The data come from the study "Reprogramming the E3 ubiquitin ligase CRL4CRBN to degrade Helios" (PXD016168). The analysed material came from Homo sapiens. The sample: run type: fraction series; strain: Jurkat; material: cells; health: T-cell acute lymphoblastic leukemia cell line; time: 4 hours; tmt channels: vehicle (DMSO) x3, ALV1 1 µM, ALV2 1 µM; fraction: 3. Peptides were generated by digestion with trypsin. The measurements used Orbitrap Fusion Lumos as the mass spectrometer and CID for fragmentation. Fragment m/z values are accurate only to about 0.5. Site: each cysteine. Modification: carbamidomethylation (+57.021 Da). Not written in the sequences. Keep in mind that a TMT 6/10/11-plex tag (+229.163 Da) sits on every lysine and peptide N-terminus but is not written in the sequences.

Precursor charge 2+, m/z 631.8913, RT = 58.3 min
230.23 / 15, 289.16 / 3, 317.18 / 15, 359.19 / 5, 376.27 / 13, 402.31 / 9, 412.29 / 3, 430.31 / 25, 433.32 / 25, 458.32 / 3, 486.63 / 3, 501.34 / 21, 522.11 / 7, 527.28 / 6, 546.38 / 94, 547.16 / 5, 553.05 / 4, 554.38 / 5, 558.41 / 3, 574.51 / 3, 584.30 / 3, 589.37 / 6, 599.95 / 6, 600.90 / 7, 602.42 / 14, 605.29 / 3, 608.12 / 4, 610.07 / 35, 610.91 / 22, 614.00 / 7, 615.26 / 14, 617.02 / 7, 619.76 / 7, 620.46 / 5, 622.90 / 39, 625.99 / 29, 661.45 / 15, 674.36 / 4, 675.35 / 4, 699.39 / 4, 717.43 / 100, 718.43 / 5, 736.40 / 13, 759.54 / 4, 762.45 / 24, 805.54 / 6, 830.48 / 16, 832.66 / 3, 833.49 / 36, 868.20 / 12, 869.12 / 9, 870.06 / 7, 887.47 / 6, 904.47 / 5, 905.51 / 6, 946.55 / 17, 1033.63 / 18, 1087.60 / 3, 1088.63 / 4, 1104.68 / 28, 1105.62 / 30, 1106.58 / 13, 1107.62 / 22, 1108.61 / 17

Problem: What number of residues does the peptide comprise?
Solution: It contains 8 residues.

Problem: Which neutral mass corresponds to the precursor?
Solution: 1261.768 Da, calculated as (m/z − 1.00728) × 2.

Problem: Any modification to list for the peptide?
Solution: No, there is none to report.

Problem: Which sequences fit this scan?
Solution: SIATDLGK
How sure: near certain

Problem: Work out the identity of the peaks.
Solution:
m/z 289.16: a1
m/z 317.18: b1
m/z 376.27: y1
m/z 402.31: a2
m/z 412.29: b2-H2O
m/z 430.31: b2
m/z 433.32: y2
m/z 501.34: b3
m/z 546.38: y3
m/z 584.30: b4-H2O
m/z 602.42: b4
m/z 622.90: p-H2O++
m/z 661.45: y4
m/z 699.39: b5-H2O
m/z 717.43: b5
m/z 718.43: b5 isotope
m/z 762.45: y5
m/z 830.48: b6
m/z 833.49: y6
m/z 887.47: b7
m/z 946.55: y7

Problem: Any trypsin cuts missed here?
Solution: Missed sites: 0.

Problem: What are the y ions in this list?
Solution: y1, y2, y3, y4, y5, y6 and y7.